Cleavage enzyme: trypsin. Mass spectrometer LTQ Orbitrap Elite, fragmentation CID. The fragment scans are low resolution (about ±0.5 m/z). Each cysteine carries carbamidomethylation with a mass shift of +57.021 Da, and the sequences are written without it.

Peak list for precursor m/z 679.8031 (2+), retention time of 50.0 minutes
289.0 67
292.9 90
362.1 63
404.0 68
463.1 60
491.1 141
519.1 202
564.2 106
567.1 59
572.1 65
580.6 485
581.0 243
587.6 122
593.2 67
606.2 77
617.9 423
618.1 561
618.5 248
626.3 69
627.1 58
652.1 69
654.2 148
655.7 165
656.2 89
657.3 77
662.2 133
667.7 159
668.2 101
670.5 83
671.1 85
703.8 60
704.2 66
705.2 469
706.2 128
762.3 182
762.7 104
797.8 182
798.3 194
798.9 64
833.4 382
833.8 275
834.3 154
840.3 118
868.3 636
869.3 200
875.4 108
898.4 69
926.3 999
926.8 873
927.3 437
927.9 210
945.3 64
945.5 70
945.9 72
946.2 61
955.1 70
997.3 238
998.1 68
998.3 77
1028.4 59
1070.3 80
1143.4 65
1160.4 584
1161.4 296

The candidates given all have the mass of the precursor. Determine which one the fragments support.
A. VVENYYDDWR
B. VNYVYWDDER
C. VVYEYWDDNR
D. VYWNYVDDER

Candidate C. Matched b and y ions: 3 for A, 0 for B, 14 for C and 0 for D.

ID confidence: firm
Annotated peaks: 289.0 -> y2, 362.1 -> b3, 404.0 -> y3, 463.1 -> a4, 491.1 -> b4, 519.1 -> y4, 580.6 -> y8++, 626.3 -> a5, 654.2 -> b5, 670.5 -> precursor-H2O++, 705.2 -> y5, 706.2 -> y5 isotope, 840.3 -> b6, 868.3 -> y6, 869.3 -> y6 isotope, 997.3 -> y7, 1070.3 -> b8, 1143.4 -> y8-NH3, 1160.4 -> y8, 1161.4 -> y8 isotope